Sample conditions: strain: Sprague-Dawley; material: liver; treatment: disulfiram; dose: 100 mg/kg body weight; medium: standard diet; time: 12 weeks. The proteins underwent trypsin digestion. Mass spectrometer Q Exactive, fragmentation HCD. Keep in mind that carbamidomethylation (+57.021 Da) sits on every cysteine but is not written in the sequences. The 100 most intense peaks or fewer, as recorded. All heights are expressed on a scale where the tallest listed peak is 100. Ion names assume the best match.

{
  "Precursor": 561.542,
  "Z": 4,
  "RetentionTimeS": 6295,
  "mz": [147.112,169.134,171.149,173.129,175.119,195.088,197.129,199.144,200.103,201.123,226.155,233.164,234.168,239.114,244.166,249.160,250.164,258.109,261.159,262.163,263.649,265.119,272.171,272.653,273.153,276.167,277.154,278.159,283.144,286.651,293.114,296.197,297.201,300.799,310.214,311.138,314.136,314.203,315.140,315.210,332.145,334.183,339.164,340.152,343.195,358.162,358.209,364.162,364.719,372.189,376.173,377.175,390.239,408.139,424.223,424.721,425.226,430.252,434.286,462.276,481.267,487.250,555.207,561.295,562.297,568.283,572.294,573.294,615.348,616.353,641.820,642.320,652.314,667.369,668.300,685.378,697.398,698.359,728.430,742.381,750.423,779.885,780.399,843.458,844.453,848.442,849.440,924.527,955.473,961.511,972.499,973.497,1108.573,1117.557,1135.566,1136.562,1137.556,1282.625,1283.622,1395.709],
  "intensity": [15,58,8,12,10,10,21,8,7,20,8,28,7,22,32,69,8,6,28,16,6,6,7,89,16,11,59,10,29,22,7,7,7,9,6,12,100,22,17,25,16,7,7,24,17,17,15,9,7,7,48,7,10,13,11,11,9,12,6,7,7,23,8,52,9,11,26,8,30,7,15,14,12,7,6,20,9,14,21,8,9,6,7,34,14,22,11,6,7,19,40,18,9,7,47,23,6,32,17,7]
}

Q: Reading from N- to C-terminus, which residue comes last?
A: Lysine, K.

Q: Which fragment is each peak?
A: y1 at 147.11 | y2 at 244.17 | y3 at 358.21 | y4 at 487.25 | y5 at 615.35 | y6 at 728.43 | y6++ at 364.72 | y7 at 843.46 | y8 at 972.50 | y9 at 1135.57 | y9++ at 568.28 | y10 at 1282.63 | y10++ at 641.82 | y11 at 1395.71 | y11++ at 698.36 | y12++ at 779.89 | b2 at 239.11 | b3 at 376.17 | b5 at 572.29 | b5++ at 286.65 | b6 at 685.38 | b6++ at 343.20 | b7 at 848.44 | b8++ at 481.27 | y2-H2O at 226.16 | y8-NH3 at 955.47 | y9-H2O at 1117.56 | b3-H2O at 358.16 | b6-H2O at 667.37 | b6-H2O++ at 334.18 | PVL internal at 310.21 | KEN internal at 372.19 | LYL internal at 390.24 | YED internal at 408.14 | YLF internal at 424.22 | FYED internal at 555.21 | b3 isotope at 377.18 | b5 isotope at 573.29 | y5 isotope at 616.35 | y10++ isotope at 642.32 | b7 isotope at 849.44 | y8 isotope at 973.50 | y9 isotope at 1136.56 | y9 2nd isotope at 1137.56 | y10 isotope at 1283.62

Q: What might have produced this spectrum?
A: HTHPVLYLFYEDIKENPK
Confidence: confident, 99%

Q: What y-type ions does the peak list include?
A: y1, y2, y3, y4, y5, y6, y7, y8, y9, y10, y11 and y12.

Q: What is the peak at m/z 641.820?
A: What appears at m/z 641.820 is y10++, namely the last 10 residues (FYEDIKENPK), charge 2+.